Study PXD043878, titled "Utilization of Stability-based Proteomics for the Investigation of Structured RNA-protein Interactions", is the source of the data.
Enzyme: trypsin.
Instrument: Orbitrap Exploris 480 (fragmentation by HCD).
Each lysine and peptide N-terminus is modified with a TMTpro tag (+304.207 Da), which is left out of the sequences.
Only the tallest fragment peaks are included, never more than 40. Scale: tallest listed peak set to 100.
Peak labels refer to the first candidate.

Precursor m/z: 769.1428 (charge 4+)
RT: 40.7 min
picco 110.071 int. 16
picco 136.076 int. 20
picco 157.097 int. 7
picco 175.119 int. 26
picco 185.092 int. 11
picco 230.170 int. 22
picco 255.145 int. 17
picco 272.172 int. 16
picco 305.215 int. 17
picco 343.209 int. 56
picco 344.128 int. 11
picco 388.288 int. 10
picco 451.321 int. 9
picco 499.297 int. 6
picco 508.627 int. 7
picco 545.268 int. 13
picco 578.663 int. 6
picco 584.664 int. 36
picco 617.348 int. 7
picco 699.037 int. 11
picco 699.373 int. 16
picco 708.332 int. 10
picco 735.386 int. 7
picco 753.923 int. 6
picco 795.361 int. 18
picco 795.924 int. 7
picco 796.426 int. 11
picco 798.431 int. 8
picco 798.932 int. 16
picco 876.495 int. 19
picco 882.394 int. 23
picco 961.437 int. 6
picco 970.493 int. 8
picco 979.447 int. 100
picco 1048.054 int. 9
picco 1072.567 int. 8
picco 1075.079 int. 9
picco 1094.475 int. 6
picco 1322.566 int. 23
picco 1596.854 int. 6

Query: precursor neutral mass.
Computed: 3072.542 Da. Method: (m/z − 1.00728) × 4.

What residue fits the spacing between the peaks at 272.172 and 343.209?
Peak-to-peak difference 71.037; matches alanine (A), residue mass 71.037.

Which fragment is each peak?
175.119: y1+, 272.172: y2+, 343.209: y3+, 545.268: y5+, 708.332: y6+, 795.361: y7+, 882.394: y8+, 979.447: y9+, 1094.475: y10+, 1322.566: y12+, 508.627: b8+++, 876.495: b10++, 584.664: b10+++, 1048.054: b13++, 699.037: b13+++, 255.145: y2-NH3+, 961.437: y9-H2O+, 753.923: b8-NH3++, 157.097: int PS-CO, 185.092: int PS, 344.128: int DPM, 136.076: Imm-Y, 305.215: intact tag, 699.373: b13+++ M+1

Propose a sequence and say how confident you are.
1. AVSRKDEELDPMDPSSYSDAPR	very strong, 99%

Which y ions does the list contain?
y1, y2, y3, y5, y6, y7, y8, y9, y10 and y12.

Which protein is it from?
Polyglutamine-binding protein 1 (PQBP1, O60828), residues 193 to 214.